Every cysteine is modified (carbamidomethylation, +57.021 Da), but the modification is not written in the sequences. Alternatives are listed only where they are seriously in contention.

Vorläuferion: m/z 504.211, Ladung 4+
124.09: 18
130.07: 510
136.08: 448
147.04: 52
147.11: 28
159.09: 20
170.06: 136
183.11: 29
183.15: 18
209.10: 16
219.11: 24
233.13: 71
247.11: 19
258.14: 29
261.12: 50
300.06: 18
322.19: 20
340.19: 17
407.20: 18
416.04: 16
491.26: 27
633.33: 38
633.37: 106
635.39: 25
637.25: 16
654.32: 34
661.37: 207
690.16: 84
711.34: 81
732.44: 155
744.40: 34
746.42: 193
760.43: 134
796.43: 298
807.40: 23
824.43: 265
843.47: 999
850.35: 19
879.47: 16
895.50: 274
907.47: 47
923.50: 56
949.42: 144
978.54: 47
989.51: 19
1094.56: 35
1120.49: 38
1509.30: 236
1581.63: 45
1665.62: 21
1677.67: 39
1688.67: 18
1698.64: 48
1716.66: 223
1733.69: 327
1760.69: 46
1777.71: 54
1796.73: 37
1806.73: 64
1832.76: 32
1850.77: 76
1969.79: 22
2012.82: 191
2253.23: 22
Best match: YPIEHGIITNWDDMEK plus an iron(III) ion in place of three protons (+52.911 Da), site not determined
Confidence: 40%
Could also be: none in contention
Precursor neutral mass: 2012.815 Da
Identified fragments: Y immonium = 136.08, y1 = 147.11, W immonium = 159.09, a2 = 233.13, y2-H2O = 258.14, b2 = 261.12, y3 = 407.20, b11-NH3(2+) = 654.32, y5 = 690.16, a8 = 895.50, b8 = 923.50, y15-H2O = 1832.76, y15 = 1850.77

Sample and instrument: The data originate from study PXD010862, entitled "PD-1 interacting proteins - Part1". organism=Mus musculus. Sample details: material: CD4+ effector T cells; extract: Strep-Tactin affinity purification of PD-1 complexes. The digest was prepared with trypsin. These spectra were measured on Orbitrap Fusion Lumos. The peak lists were processed by MaxQuant, which moves fragments of known charge to their 1+ m/z.